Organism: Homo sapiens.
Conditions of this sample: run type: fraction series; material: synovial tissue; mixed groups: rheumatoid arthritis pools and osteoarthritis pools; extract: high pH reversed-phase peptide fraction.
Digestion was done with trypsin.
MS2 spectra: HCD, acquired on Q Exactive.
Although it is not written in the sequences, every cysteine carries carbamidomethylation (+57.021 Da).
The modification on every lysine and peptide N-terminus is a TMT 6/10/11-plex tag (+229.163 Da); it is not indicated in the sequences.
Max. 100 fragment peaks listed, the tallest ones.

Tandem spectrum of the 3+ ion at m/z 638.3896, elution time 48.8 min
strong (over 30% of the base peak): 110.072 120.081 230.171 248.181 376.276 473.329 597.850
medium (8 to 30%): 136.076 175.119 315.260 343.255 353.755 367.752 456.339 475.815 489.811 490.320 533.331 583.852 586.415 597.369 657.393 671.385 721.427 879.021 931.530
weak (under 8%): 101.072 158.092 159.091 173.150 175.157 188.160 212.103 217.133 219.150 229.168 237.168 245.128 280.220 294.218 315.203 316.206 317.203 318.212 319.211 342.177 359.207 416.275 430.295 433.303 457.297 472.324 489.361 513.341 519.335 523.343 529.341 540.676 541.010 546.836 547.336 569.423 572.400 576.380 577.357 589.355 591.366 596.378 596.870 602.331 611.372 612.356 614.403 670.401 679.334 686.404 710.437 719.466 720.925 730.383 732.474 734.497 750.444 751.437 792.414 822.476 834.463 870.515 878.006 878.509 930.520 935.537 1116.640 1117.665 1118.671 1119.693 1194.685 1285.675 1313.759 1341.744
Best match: KFPFSEFVPK (confidence 0.99)
Formula: C86[13C]12H148N15[15N]3O20
Calculated mass: 1912.1431 Da
Mass error: +2.0 ppm
Backbone bonds with an ion: 9 of 9
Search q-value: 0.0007
Taxon: Homo sapiens
Measured neutral mass: 1912.147 Da
Stretches of unproven order: none
Peak identities: imm(F) = 120.081; tag ion = 230.171; y2 2+ = 237.168; b1 2+ = 294.218; b2 2+ = 367.752; y1 = 376.276; b3 2+ = 416.275; y2 = 473.329; b4 2+ = 489.811; b5 2+ = 533.331; y3 = 572.400; b6 2+ = 597.850; b7 2+ = 671.385; y4 = 719.466; b8 2+ = 720.925; b8 2+ isotope = 721.427; b2 = 734.497; y6 = 935.537; b6 = 1194.685